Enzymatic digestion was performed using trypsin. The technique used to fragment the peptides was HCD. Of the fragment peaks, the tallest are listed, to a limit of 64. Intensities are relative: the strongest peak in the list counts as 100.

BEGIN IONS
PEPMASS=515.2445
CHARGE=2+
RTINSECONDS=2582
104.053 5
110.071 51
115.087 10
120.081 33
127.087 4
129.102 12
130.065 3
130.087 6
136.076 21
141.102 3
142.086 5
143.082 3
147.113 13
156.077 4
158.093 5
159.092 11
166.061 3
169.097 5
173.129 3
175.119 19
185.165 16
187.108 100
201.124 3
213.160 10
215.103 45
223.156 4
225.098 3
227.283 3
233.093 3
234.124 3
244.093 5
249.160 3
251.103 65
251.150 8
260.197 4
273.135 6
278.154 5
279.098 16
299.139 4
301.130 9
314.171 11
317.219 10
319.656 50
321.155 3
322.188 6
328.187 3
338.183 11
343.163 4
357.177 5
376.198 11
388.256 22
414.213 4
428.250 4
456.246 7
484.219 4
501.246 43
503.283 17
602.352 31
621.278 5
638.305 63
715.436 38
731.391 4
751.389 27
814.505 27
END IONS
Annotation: 175.119 (y1 +R) | 338.183 (y2 +Y) | 501.246 (y3 +Y) | 638.305 (y4 +H) | 319.656 (y4²⁺) | 751.389 (y5 +L) | 376.198 (y5²⁺) | 279.098 (b2 +DY) | 158.093 (y1-NH3) | 321.155 (y2-NH3) | 484.219 (y3-NH3) | 621.278 (y4-NH3) | 251.103 (a2) | 223.156 (LH-CO internal) | 251.150 (LH internal) | 273.135 (HY-CO internal) | 301.130 (HY internal) | 414.213 (YLH internal) | 110.071 (imm H) | 136.076 (imm Y)
Potential peptides:
1. DYLHYYR, near certain
Calculated mass: 1028.4716 Da; Mass error: +2.8 ppm; Explained intensity: 45%; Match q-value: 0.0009; Cleavage: one end was not made by the enzyme; Stretches of unproven order: D1-Y2